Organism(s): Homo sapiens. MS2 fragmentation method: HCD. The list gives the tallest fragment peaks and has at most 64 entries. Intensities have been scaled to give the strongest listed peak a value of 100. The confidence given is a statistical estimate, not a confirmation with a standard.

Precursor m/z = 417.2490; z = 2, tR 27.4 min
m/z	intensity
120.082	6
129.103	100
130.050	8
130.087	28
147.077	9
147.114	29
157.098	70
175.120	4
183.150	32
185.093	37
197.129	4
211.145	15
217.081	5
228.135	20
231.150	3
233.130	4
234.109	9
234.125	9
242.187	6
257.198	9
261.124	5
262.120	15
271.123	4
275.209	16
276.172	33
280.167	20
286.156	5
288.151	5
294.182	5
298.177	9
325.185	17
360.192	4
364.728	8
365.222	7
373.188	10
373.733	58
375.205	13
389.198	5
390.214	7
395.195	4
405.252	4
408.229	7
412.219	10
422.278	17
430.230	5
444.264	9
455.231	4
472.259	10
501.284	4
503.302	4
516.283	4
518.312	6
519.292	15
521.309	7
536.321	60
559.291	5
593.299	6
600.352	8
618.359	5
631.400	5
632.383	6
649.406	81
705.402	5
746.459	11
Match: SPLNFKK - 99%
Calculated monoisotopic mass: 832.4807 Da; Error: +3.3 ppm; Explained intensity: 81%; Bonds covered: 6 of 6; Precursor neutral mass: 832.483 Da; Order not shown by the fragments: none
Fragment ions:
y(1) 147.114
y(2) 275.209
y(3) 422.278
y(4) 536.321
y(5) 649.406
y(6) 746.459
y(6)^2 373.733
b(2) 185.093
b(3) 298.177
b(4) 412.219
b(5) 559.291
y(1)-H2O 129.103
y(1)-NH3 130.087
y(2)-H2O 257.198
y(3)-NH3 405.252
y(4)-H2O 518.312
y(4)-NH3 519.292
y(5)-NH3 632.383
y(6)-NH3^2 365.222
b(3)-H2O 280.167
b(4)-NH3 395.195
a(2) 157.098
int. PL-CO 183.150
int. PL 211.145
int. LN 228.135
int. NF-CO 234.125
int. NF 262.120
int. FK 276.172
int. LNF 375.205
int. NFK 390.214
int. PLNF 472.259
int. LNFK 503.302
int. PLNFK 600.352
imm. F 120.082